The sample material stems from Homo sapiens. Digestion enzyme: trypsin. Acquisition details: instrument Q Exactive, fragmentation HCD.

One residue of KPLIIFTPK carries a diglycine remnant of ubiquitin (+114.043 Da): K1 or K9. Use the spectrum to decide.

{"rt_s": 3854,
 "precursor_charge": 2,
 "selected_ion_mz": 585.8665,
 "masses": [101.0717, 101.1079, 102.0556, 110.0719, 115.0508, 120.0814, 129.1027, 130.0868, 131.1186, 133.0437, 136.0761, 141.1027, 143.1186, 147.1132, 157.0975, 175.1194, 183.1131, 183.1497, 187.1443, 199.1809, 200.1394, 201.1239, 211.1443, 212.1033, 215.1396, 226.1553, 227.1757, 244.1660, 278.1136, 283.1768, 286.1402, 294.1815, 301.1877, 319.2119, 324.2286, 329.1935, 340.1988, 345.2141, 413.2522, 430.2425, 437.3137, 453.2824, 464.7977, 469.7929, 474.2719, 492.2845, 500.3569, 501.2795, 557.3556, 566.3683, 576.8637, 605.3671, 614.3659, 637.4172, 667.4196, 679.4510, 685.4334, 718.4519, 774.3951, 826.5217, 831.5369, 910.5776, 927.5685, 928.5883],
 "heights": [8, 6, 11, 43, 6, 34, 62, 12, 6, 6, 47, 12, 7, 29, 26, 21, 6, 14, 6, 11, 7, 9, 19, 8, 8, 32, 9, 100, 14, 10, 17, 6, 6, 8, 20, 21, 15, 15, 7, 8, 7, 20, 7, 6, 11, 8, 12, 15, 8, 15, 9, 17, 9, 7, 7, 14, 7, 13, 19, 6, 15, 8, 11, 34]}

The modification is located at K1, i.e. K[GG]PLIIFTPK. The evidence from y1 at 147.1132, y2 at 244.1660 and y8 at 928.5883 fits K1 and not K9.

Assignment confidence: 0.99
Peaks accounted for:
147.1132,y1
244.1660,y2
345.2141,y3
492.2845,y4
605.3671,y5
718.4519,y6
831.5369,y7
928.5883,y8
464.7977,y8^2
340.1988,b2
453.2824,b3
566.3683,b4
679.4510,b5
826.5217,b6
927.5685,b7
129.1027,y1-H2O
130.0868,y1-NH3
226.1553,y2-H2O
474.2719,y4-H2O
294.1815,y5-H2O^2
910.5776,y8-H2O
576.8637,precursor-H2O^2
183.1497,internal PL-CO
199.1809,internal LI-CO
211.1443,internal PL
227.1757,internal LI
324.2286,internal PLI
437.3137,internal PLII
685.4334,internal PLIIFT
101.1079,Imm-K
120.0814,Imm-F
Likely also present: GVEIC[Carbamidomethyl]IATPGR (2+, m/z 586.81): b2 157.0975, y1 175.1194, b3 286.1402, y3 329.1935, y4 430.2425, y5 501.2795, y6 614.3659, y7 774.3951